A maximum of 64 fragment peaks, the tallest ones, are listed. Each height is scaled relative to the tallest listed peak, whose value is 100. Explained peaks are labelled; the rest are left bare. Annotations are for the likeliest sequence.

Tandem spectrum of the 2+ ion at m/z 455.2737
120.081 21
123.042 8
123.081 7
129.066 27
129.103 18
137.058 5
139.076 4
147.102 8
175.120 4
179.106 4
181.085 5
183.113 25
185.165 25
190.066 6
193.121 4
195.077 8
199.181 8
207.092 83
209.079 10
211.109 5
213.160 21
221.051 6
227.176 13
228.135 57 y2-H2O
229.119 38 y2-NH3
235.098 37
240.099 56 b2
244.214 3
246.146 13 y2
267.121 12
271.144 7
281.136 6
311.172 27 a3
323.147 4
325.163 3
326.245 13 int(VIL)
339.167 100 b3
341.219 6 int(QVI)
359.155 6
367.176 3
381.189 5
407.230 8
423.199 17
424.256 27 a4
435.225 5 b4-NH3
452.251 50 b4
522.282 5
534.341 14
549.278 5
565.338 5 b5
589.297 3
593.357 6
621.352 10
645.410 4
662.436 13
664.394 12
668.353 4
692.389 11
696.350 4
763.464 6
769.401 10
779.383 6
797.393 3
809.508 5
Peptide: (pyro)-QQVILVQV (prob. 99%)
Mods: cyclisation to pyroglutamate on the N-terminus
Matched intensity: 42%
Cleavages seen: 5 of 7
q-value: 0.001
Precursor neutral mass: 908.533 Da

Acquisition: Species of origin: Homo sapiens. Sample details: material: lung tumor tissue; clinical group: non-small cell lung carcinoma; extract: MHC class I immunoprecipitation (W6/32), eluted peptides. No enzymatic digestion preceded the measurement of these peptides. Data acquired on orbitrap.